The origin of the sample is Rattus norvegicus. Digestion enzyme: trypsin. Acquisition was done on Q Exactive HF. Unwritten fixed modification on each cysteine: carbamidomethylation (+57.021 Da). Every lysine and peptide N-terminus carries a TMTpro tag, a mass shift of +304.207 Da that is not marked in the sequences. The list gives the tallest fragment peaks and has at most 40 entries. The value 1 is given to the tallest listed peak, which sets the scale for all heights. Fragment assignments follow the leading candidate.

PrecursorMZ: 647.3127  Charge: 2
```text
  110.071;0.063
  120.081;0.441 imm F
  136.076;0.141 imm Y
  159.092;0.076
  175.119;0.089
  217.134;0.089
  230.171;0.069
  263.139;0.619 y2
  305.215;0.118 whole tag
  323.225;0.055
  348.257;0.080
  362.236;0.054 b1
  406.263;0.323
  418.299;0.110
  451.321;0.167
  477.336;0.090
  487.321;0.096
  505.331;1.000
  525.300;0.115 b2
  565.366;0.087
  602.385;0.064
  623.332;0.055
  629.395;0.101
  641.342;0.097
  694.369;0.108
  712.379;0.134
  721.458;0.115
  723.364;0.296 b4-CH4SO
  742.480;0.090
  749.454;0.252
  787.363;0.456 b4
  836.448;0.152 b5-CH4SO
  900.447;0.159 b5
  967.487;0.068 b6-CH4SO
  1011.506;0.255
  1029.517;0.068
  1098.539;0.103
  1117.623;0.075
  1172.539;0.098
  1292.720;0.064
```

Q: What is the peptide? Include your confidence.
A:
#1 GYM(ox)DLMPF, probability 99%

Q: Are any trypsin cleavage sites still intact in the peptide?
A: No.

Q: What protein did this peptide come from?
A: Thioredoxin-like protein 1 (Txnl1, Q920J4), residues 122 to 129.

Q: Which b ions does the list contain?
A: b1, b2, b4 and b5.

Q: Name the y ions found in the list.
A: y2.